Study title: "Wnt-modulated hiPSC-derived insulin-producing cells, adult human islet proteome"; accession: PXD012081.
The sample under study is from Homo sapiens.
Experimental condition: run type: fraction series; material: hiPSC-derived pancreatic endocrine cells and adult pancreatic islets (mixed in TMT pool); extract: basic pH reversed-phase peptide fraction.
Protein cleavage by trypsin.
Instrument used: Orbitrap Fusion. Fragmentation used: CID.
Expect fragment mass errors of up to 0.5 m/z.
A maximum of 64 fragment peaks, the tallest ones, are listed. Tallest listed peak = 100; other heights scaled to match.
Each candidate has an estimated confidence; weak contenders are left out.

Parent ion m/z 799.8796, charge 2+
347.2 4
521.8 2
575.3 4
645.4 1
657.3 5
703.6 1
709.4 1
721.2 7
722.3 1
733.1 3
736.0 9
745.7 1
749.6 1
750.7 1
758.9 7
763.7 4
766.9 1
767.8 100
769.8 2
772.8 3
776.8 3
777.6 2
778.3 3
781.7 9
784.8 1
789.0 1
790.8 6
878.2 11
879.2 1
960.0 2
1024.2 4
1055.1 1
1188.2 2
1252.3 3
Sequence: [TMT6plex]-TM[Oxidation]QN[Deamidated]TSDLDTAR - uncertain, 40%; or none of these - uncertain, 60%
Measured neutral mass: 1597.745 Da
Fragment assignments:
347.2 4 y3
521.8 2 ?
575.3 4 y5
645.4 1 ?
657.3 5 ?
703.6 1 ?
709.4 1 ?
721.2 7 b4
722.3 1 b4 isotope
733.1 3 ?
736.0 9 ?
745.7 1 ?
749.6 1 ?
750.7 1 ?
758.9 7 ?
763.7 4 ?
766.9 1 ?
767.8 100 ?
769.8 2 ?
772.8 3 ?
776.8 3 ?
777.6 2 ?
778.3 3 ?
781.7 9 ?
784.8 1 ?
789.0 1 ?
790.8 6 prec-H2O²⁺
878.2 11 y8
879.2 1 y8 isotope
960.0 2 ?
1024.2 4 b7
1055.1 1 ?
1188.2 2 ?
1252.3 3 b9